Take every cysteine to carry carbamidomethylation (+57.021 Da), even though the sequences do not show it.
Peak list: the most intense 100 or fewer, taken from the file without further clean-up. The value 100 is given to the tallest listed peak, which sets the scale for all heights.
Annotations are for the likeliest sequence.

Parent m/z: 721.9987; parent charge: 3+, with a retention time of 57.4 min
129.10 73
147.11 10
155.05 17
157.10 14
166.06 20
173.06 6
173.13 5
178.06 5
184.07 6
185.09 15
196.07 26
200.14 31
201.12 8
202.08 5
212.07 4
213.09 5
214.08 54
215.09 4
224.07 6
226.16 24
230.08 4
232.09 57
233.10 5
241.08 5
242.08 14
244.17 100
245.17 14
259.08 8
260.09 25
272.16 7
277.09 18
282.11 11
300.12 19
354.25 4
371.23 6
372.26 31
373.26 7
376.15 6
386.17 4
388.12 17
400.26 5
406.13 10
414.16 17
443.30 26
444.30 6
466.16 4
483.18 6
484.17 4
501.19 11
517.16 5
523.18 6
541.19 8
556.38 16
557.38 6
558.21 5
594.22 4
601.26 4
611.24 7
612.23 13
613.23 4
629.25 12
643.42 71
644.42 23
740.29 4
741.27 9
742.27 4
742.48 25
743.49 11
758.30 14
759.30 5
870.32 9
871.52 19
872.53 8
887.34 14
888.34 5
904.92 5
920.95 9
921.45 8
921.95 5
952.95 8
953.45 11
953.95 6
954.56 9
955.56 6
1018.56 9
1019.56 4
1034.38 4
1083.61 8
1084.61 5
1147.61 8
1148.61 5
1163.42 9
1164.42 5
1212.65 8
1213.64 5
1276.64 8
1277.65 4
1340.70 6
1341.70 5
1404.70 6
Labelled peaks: 147.11 y1 +K, 244.17 y2 +P, 372.26 y3 +K, 443.30 y4 +A, 556.38 y5 +L, 643.42 y6 +S, 742.48 y7 +V, 871.52 y8 +E, 1018.56 y9 +M[+15.9949], 1147.61 y10 +E, 1276.64 y11 +E, 1404.70 y13 +GA, 952.95 y18^2, 173.06 b2 +[+27.9949]-SG, 260.09 b3 +S, 129.10 y1-18, 226.16 y2-18, 354.25 y3-18, 954.56 y9-64, 1083.61 y10-64, 1212.65 y11-64, 1340.70 y13-64, 920.95 y18-64^2, 155.05 b2-18, 242.08 b3-18, 541.19 b6-18, 870.32 b10-18, 232.09 a3, 157.10 SP-28 internal, 173.13 SL-28 internal, 184.07 NS-18 internal, 185.09 SP internal, 200.14 AK internal, 201.12 SL internal, 202.08 NS internal, 230.08 DN internal, 259.08 EM[+15.9949]-18 internal, 272.16 SLA internal, 277.09 EM[+15.9949] internal, 282.11 PSD-18 internal, 300.12 PSD internal, 371.23 VSLA internal, 376.15 M[+15.9949]EV internal, 388.12 EEM[+15.9949]-18 internal, 400.26 SLAK internal, 406.13 EEM[+15.9949] internal, 414.16 PSDN internal, 501.19 PSDNS internal, 558.21 PSDNSG internal, 233.10 a3 iso1, 245.17 y2 iso1, 373.26 y3 iso1, 444.30 y4 iso1, 557.38 y5 iso1, 644.42 y6 iso1, 743.49 y7 iso1, 872.53 y8 iso1, 921.45 y18-64^2 iso1, 921.95 y18-64^2 iso2, 953.45 y18^2 iso1, 953.95 y18^2 iso2, 955.56 y9-64 iso1, 1019.56 y9 iso1, 1084.61 y10-64 iso1, 1148.61 y10 iso1, 1213.64 y11-64 iso1, 1277.65 y11 iso1, 1341.70 y13-64 iso1
Rank 1: [+27.9949]-SGSPSDNSGAEEM[+15.9949]EVSLAKPK [85%]; alternatively something unlisted [15%]
Elemental formula: C87H142N24O38S
Explained intensity: 78%
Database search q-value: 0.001
Source protein: RAC-alpha serine/threonine-protein kinase (AKT1, P31749)
Residues: 122-142
Observed mass: 2162.974 Da
Residues the ladder does not order: S1-G2, P4-S8, G9-A10

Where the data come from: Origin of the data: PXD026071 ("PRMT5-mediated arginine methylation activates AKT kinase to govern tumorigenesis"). Sample source (organism): Homo sapiens. Sample conditions: strain: HEK293T; material: cells; genotype: HA-AKT1 overexpression; time: 48 h post transfection; extract: HA immunoprecipitation, AKT1 gel band. The protease used was trypsin. Setup: Orbitrap Fusion Lumos, HCD.